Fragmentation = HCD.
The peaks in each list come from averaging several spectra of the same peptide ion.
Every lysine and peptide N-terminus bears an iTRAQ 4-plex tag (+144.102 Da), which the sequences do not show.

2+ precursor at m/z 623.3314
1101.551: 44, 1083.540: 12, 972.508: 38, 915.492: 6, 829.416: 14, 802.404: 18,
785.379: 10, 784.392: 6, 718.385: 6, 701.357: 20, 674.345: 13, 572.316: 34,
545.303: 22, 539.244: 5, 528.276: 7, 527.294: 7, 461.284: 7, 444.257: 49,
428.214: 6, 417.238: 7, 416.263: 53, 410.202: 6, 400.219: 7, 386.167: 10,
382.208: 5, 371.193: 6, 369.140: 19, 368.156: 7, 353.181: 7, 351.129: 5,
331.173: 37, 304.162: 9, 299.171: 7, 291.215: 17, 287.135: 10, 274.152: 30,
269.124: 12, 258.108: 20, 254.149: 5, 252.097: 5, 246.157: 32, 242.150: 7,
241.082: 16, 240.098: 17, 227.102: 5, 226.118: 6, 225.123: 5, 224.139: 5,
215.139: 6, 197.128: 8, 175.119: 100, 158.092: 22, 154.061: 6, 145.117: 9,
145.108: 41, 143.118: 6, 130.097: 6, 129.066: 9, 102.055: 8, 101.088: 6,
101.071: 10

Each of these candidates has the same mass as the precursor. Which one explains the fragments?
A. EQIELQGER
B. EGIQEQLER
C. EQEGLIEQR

B; EGIQEQLER.

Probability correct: 0.99
What each peak is: 175.119 is y1, 416.263 is a3, 444.257 is b3, 145.108 is whole tag, 972.508 is y8, 331.173 is b2, 572.316 is b4, 246.157 is a1, 274.152 is b1, 545.303 is y4, 158.092 is y1-NH3, 701.357 is b5, 258.108 is int. QE, 802.404 is y6, 240.098 is int. QE-H2O, 829.416 is b6, 674.345 is y5, 386.167 is int. QEQ, 101.071 is Q immonium, 287.135 is y2-NH3, 785.379 is y6-NH3, 304.162 is y2, 102.055 is E immonium, 368.156 is int. QEQ-H2O, 400.219 is y3-NH3, 353.181 is int. IQE-H2O, 242.150 is int. IQ, 527.294 is y4-H2O, 299.171 is int. GIQ, 528.276 is y4-NH3, 784.392 is y6-H2O, 428.214 is int. GIQE, 915.492 is y7, 371.193 is int. IQE